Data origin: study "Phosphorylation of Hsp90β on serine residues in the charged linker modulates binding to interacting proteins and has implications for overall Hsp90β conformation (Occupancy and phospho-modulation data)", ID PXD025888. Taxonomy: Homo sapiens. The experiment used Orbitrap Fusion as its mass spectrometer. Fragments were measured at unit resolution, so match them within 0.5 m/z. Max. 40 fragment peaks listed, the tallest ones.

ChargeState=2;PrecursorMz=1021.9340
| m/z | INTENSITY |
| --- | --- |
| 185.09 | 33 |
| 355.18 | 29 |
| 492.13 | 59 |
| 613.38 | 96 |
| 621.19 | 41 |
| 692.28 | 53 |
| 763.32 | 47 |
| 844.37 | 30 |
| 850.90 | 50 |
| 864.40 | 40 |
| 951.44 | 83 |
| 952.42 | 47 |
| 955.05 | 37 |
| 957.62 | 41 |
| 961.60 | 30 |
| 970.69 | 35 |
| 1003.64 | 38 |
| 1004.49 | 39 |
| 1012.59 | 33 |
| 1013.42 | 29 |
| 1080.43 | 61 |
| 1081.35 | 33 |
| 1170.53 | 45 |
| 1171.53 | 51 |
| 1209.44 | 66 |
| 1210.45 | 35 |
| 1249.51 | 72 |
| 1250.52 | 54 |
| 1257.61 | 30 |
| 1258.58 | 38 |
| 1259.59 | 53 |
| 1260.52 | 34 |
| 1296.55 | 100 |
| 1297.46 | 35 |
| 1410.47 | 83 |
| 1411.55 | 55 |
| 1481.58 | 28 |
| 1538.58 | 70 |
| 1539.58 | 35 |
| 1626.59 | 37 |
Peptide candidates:
- ATGTSSGANSEESTAAEFC(cam)R(+10) [high, 99%]
Mods: carbamidomethylation on C19 and a heavy SILAC label on R20
Intensity explained: 54%
From protein: Stromal interaction molecule 1 (STIM1, Q13586)
Residues: 31-50
Observed mass: 2041.853 Da
Order taken from the database: A1-S6, F18-C19
Explained peaks:
  185.09 y1 +R(+10)
  492.13 y3 +FC(cam)
  621.19 y4 +E
  692.28 y5 +A
  763.32 y6 +A
  864.40 y7 +T
  951.44 y8 +S
  1080.43 y9 +E
  1209.44 y10 +E
  1296.55 y11 +S
  1410.47 y12 +N
  1481.58 y13 +A
  1538.58 y14 +G
  1012.59 p-H2O^2+
  952.42 y8 isotope
  1081.35 y9 isotope
  1210.45 y10 isotope
  1297.46 y11 isotope
  1411.55 y12 isotope
  1539.58 y14 isotope